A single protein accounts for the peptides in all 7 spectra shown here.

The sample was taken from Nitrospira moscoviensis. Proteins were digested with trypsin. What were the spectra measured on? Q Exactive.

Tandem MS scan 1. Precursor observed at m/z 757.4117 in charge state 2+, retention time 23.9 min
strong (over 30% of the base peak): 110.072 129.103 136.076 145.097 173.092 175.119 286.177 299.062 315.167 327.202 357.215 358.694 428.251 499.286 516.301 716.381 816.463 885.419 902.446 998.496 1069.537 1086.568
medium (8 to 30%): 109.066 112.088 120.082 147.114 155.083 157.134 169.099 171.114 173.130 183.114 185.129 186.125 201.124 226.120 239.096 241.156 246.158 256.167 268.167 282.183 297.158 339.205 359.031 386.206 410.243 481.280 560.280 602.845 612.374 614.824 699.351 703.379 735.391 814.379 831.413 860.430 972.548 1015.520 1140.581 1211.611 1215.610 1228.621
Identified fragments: 112.088 [immonium R-NH3] | 145.097 [a2] | 155.083 [b2-H2O] | 157.134 [int AI-CO] | 173.092 [b2] | 175.119 [y1] | 185.129 [int AI] | 246.158 [y2] | 256.167 [int AIA] | 268.167 [b3-H2O] | 286.177 [b3] | 327.202 [int AIAA] | 339.205 [b4-H2O] | 357.215 [b4] | 410.243 [b5-H2O] | 428.251 [b5] | 481.280 [b6-H2O] | 499.286 [b6] | 516.301 [y4] | 612.374 [b7] | 614.824 [y12++] | 699.351 [y6-NH3] | 716.381 [y6] | 814.379 [y7-NH3] | 831.413 [y7] | 885.419 [y8-NH3] | 902.446 [y8] | 1015.520 [y9] | 1069.537 [y10-NH3] | 1086.568 [y10] | 1140.581 [y11-NH3] | 1211.611 [y12-NH3]
Peptide: TAIAAALADAENRAR - near certain

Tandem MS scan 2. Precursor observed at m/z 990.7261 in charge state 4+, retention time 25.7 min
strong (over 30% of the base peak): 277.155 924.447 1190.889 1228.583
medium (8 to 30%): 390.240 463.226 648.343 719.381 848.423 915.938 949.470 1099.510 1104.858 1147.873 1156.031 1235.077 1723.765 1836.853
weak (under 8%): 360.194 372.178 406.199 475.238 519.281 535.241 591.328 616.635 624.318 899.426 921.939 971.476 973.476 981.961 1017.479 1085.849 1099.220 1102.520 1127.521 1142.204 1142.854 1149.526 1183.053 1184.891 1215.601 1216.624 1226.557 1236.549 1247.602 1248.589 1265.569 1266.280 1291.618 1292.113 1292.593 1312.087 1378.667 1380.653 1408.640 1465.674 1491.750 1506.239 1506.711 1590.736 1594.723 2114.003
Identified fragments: 277.155 [b2] | 360.194 [y7++] | 372.178 [int IEE] | 390.240 [b3] | 463.226 [y4] | 475.238 [y9++] | 519.281 [b4] | 616.635 [y17+++] | 624.318 [b11++] | 648.343 [y6] | 719.381 [y7] | 848.423 [y8] | 915.938 [y17-NH3++] | 924.447 [y17++] | 949.470 [y9] | 981.961 [y18++] | 1017.479 [y19++] | 1085.849 [y31+++] | 1104.858 [b31+++] | 1127.521 [y21++] | 1147.873 [y33+++] | 1156.031 [y22++] | 1190.889 [y34+++] | 1226.557 [y24-NH3++] | 1228.583 [y35+++] | 1235.077 [y24++] | 1265.569 [y12] | 1266.280 [y36+++] | 1291.618 [y25++] | 1292.113 [y25++ iso1] | 1378.667 [b12] | 1491.750 [b13] | 1590.736 [y15]
Peptide: YLIEEGGIDRTMISAGGYADTRPVESNDTEAGKSSNR - near certain

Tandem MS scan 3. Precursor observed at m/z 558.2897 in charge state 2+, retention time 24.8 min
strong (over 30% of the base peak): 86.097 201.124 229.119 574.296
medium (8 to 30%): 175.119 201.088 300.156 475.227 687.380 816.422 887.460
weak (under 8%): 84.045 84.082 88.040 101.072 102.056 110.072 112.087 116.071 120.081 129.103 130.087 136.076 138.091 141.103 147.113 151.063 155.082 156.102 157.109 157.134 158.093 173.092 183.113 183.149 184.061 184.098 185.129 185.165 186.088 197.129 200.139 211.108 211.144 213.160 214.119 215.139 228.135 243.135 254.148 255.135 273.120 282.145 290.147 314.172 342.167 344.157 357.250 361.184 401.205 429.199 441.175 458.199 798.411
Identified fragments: 84.045 [immonium E-H2O] | 86.097 [immonium L/I] | 88.040 [a1] | 102.056 [immonium E] | 112.087 [immonium R-NH3] | 157.109 [y1-H2O] | 157.134 [int LA-CO] | 158.093 [y1-NH3] | 173.092 [int AE-CO] | 175.119 [y1] | 185.129 [int LA] | 185.165 [int IV-CO] | 186.088 [int NA] | 201.088 [int AE] | 201.124 [a2] | 211.108 [b2-H2O] | 213.160 [int IV] | 214.119 [int VN] | 215.139 [int EI-CO] | 229.119 [b2] | 243.135 [int EI] | 273.120 [y2-NH3] | 282.145 [b3-H2O] | 290.147 [y2] | 300.156 [b3] | 314.172 [int LAE] | 344.157 [y3-NH3] | 361.184 [y3] | 401.205 [a4] | 429.199 [b4] | 458.199 [y4-NH3] | 475.227 [y4] | 574.296 [y5] | 687.380 [y6] | 798.411 [y7-H2O] | 816.422 [y7] | 887.460 [y8]
Peptide: DLAEIVNADR - near certain

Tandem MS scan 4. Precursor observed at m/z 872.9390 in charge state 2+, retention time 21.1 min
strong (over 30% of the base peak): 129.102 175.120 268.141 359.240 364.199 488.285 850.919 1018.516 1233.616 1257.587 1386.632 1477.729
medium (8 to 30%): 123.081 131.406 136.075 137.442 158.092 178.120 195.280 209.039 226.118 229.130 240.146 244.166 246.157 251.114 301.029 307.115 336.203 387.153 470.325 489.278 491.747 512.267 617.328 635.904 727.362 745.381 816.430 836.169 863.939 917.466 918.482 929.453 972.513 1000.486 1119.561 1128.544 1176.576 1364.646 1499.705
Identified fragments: 158.092 [y1-NH3] | 175.120 [y1] | 229.130 [y2-NH3] | 240.146 [a2] | 246.157 [y2] | 251.114 [b2-NH3] | 268.141 [b2] | 359.240 [y3] | 364.199 [b3-NH3] | 387.153 [int QEE] | 488.285 [y4] | 491.747 [b10-H2O++] | 512.267 [b4] | 617.328 [y5] | 727.362 [b7] | 745.381 [y6] | 816.430 [y7] | 863.939 [prec-H2O++] | 917.466 [y8] | 929.453 [b9] | 1000.486 [b10] | 1018.516 [y9] | 1119.561 [y10] | 1128.544 [b11] | 1176.576 [y11] | 1233.616 [y12] | 1257.587 [b12] | 1364.646 [y13] | 1386.632 [b13] | 1477.729 [y14] | 1499.705 [b14]
Peptide: [Gln->pyro-Glu]-QRLMGGTTTAQEEIAR - near certain

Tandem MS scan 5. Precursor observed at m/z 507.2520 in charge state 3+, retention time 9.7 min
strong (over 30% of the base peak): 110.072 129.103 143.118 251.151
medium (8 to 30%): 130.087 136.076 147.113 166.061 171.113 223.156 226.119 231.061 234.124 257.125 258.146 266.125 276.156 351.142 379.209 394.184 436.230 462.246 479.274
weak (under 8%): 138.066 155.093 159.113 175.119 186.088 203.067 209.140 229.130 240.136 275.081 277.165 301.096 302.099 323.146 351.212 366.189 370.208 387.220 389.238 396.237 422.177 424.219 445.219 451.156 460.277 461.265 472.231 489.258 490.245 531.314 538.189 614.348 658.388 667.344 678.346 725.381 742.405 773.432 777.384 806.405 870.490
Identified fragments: 129.103 [y1-H2O] | 130.087 [y1-NH3] | 143.118 [a2] | 147.113 [y1] | 171.113 [b2] | 258.146 [a3] | 276.156 [y2] | 302.099 [int DDA] | 389.238 [y3] | 460.277 [y4] | 531.314 [y5] | 614.348 [y6-CH4SO] | 678.346 [y6] | 742.405 [y7-CH4SO] | 806.405 [y7]
Peptide: AVDDANKQM[Oxidation]AALEK - near certain

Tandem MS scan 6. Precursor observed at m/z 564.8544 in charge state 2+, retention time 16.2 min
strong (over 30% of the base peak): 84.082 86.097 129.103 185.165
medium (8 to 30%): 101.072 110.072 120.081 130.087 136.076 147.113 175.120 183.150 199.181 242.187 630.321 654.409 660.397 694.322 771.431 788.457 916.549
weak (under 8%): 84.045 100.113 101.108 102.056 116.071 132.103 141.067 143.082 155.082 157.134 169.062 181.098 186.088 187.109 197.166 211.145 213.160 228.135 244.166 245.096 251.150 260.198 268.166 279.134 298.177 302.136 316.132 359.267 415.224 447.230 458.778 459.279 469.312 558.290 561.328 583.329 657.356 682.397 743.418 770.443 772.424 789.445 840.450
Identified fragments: 84.045 [immonium Q-NH3] | 84.082 [immonium K-NH3] | 86.097 [immonium L/I] | 101.072 [immonium Q] | 101.108 [immonium K] | 129.103 [y1-H2O] | 130.087 [y1-NH3] | 147.113 [y1] | 185.165 [a2] | 213.160 [b2] | 242.187 [y2-H2O] | 260.198 [y2] | 302.136 [int VSD] | 359.267 [y3] | 458.778 [y8++] | 469.312 [b4] | 561.328 [y5] | 660.397 [y6] | 770.443 [b7] | 771.431 [y7-NH3] | 788.457 [y7] | 916.549 [y8]
Peptide: VLKQVSDVLK - near certain

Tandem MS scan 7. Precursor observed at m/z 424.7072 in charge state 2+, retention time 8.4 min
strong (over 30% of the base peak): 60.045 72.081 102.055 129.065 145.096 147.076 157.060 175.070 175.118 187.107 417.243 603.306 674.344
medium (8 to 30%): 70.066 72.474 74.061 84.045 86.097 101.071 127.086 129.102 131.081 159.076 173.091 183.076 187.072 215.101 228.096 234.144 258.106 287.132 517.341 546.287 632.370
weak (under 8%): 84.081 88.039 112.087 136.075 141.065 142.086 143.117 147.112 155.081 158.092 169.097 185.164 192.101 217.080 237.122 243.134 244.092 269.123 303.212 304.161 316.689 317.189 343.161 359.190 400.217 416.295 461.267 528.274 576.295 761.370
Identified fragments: 60.045 [a1] | 84.045 [immonium E-H2O] | 86.097 [immonium L/I] | 101.071 [int AG-CO] | 102.055 [immonium E] | 112.087 [immonium R-NH3] | 129.065 [int AG] | 131.081 [int SA-CO] | 141.065 [int SA-H2O] | 147.076 [a2] | 157.060 [b2-H2O] | 158.092 [y1-NH3] | 159.076 [int SA] | 175.070 [b2] | 175.118 [y1] | 187.072 [int GE] | 228.096 [b3-H2O] | 243.134 [int EL] | 258.106 [int AGE] | 287.132 [y2-NH3] | 304.161 [y2] | 400.217 [y3-NH3] | 417.243 [y3] | 528.274 [y4-H2O] | 546.287 [y4] | 603.306 [y5] | 674.344 [y6] | 761.370 [y7]
Peptide: SSAGELER - near certain

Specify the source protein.
OmpA-like domain-containing protein (NITMOv2_2507, A0A0K2GD97).

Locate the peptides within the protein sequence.
SSAGELER (38-45), AVDDANKQMAALEK (151-164), TAIAAALADAENRAR (167-181), QRLMGGTTTAQEEIAR (202-217), VLKQVSDVLK (406-415), YLIEEGGIDRTMISAGGYADTRPVESNDTEAGKSSNR (458-494), DLAEIVNADR (504-513).

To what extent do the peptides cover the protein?
110 out of 513 residues (21%).